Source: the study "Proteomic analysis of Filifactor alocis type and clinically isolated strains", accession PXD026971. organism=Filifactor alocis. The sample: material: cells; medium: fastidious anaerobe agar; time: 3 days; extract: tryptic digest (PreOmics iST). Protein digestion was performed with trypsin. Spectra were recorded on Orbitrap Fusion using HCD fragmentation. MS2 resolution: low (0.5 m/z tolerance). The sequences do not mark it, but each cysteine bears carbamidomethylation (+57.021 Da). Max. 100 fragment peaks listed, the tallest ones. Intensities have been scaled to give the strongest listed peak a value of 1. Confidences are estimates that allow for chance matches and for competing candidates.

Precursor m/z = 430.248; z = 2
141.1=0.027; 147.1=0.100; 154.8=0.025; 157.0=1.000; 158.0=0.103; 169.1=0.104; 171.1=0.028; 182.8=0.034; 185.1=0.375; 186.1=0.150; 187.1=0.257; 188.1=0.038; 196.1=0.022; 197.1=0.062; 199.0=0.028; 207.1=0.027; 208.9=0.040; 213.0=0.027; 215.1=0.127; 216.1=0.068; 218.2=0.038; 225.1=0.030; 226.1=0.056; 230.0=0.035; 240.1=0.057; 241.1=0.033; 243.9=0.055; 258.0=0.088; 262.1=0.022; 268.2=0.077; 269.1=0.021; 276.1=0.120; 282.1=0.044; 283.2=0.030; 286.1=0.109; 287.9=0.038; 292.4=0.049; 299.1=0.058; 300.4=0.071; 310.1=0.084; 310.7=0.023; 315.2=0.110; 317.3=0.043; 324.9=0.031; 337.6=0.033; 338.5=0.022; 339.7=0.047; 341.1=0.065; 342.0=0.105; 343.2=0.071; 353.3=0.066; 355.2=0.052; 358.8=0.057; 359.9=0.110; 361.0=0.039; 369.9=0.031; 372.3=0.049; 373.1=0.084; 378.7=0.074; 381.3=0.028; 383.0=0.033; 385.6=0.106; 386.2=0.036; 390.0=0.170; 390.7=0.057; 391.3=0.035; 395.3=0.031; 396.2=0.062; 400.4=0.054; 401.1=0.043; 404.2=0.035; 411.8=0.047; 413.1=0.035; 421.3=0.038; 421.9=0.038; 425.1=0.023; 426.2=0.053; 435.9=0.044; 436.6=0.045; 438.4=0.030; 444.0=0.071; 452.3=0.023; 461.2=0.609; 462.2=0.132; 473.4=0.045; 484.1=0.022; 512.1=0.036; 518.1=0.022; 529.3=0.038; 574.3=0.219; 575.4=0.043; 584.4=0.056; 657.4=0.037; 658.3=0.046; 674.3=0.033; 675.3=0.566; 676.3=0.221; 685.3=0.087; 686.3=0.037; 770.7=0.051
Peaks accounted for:
147.1,y1
276.1,y2
461.2,y4
574.3,y5
675.3,y6
185.1,b2
286.1,b3
584.4,b6
373.1,y3-NH3
658.3,y6-NH3
157.0,a2
258.0,y2-H2O or a3
462.2,y4 isotope
575.4,y5 isotope
676.3,y6 isotope
Matches:
1. ALTIANEK (0.99)
Modifications: none; Monoisotopic mass: 858.4811 Da; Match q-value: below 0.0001; Species: Filifactor alocis; Neutral mass: 858.481 Da; Residues whose order the peaks leave open: A1-L2, A5-N6